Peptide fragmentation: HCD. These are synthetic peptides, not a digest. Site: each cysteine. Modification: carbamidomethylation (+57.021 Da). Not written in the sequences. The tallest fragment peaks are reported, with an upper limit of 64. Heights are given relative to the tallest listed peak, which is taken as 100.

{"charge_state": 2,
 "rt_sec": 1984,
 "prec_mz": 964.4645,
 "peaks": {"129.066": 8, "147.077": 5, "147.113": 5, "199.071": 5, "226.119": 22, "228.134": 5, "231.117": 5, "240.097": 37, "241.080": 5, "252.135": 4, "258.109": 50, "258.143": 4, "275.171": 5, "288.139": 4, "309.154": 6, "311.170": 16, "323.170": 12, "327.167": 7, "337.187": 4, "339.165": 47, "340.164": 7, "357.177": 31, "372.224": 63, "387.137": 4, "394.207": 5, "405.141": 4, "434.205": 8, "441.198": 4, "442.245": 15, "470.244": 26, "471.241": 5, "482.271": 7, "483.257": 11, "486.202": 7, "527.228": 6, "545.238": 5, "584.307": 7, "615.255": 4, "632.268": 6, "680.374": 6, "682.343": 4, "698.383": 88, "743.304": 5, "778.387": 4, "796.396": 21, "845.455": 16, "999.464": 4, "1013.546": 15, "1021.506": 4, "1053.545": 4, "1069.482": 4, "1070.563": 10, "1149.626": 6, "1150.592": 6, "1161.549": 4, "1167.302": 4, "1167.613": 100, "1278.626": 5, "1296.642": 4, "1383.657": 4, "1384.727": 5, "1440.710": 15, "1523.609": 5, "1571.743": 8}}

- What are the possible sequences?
  1. EQVMGSEPGPAFPTQPQK (confident, 99%)

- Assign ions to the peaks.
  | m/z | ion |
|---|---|
| 147.11 | y1 |
| 226.12 | internal QP |
| 228.13 | internal QV |
| 231.12 | internal VM |
| 240.10 | b2-H2O |
| 241.08 | b2-NH3 |
| 252.14 | internal PGP |
| 258.11 | b2 |
| 258.14 | y2-NH3 |
| 275.17 | y2 |
| 288.14 | internal VMG |
| 309.15 | internal PTQ-H2O |
| 323.17 | internal PGPA |
| 327.17 | internal PTQ |
| 339.17 | b3-H2O |
| 357.18 | b3 |
| 372.22 | y3 |
| 405.14 | internal MGSE |
| 482.27 | y4-H2O |
| 483.26 | y4-NH3 |
| 527.23 | b5-H2O |
| 545.24 | b5 |
| 584.31 | y11^2+ |
| 632.27 | b6 |
| 680.37 | y6-H2O |
| 698.38 | y6 |
| 743.30 | b7-H2O |
| 845.46 | y7 |
| 1013.55 | y9 |
| 1053.55 | y10-NH3 |
| 1070.56 | y10 |
| 1150.59 | y11-NH3 |
| 1167.61 | y11 |
| 1296.64 | y12 |
| 1440.71 | y14 |
| 1571.74 | y15 |

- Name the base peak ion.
  That's y11 at m/z 1167.613, in other words the last 11 residues (PGPAFPTQPQK), charge 1+.

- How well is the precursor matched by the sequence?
  m/z calculated: 964.4646. Resulting error: -0.1 ppm.

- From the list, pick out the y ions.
  y1, y2, y3, y6, y7, y9, y10, y11, y12, y14 and y15.